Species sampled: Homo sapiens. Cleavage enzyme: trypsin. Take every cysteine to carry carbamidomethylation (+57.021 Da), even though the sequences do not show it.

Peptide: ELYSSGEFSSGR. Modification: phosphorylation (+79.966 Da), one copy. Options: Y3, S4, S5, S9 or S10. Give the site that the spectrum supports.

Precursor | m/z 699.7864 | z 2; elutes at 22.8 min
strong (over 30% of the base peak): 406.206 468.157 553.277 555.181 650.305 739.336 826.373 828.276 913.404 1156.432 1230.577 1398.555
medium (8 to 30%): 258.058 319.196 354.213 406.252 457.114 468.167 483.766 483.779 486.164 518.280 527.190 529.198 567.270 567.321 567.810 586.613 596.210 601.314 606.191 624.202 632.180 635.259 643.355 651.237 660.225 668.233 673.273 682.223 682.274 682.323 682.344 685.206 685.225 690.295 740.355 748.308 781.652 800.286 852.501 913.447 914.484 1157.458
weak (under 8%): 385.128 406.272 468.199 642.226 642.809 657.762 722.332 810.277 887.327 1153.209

Site assignment: Y3 (ELY(ph)SSGEFSSGR). Y3 fits b3 at 486.164 and y9 at 913.404; the alternative, S4, fails to. Y3, not S5, is consistent with b3 at 486.164, y8 at 826.373 and y9 at 913.404. The fragment evidence, y5 at 553.277, y7 at 739.336 and y8 at 826.373, agrees with Y3 but not with S9.

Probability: 99%
Interpreted peaks: 406.21 y4, 553.28 y5, 682.32 y6, 739.34 y7, 826.37 y8, 913.40 y9, 1156.43 y10, 635.26 y11++, 486.16 b3, 660.23 b5, 468.16 b3-H2O, 555.18 b4-H2O, 642.23 b5-H2O, 828.28 b7-H2O, 1398.56 precursor